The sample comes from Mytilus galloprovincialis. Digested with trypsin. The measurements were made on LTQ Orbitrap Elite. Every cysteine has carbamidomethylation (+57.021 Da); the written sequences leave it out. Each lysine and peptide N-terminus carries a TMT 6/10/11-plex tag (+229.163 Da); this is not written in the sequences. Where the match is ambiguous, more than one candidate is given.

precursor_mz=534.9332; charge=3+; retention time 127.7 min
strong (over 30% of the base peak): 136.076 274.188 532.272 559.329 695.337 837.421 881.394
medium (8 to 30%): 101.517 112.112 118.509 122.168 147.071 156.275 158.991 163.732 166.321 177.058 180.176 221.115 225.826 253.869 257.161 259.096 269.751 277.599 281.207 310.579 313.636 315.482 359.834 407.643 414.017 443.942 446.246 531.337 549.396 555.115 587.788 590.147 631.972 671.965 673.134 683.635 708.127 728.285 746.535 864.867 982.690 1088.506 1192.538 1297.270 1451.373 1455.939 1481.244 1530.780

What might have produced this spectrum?
ESIYDAYEEVR [secure]

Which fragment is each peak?
274.188  y2
532.272  y4
695.337  y5
881.394  y7
446.246  b2
559.329  b3
837.421  b5
257.161  y2-NH3
531.337  a3
136.076  imm Y

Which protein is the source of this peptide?
ADF-H domain-containing protein (MGAL_10B009277, A0A8B6CEA7), residues 7 to 17.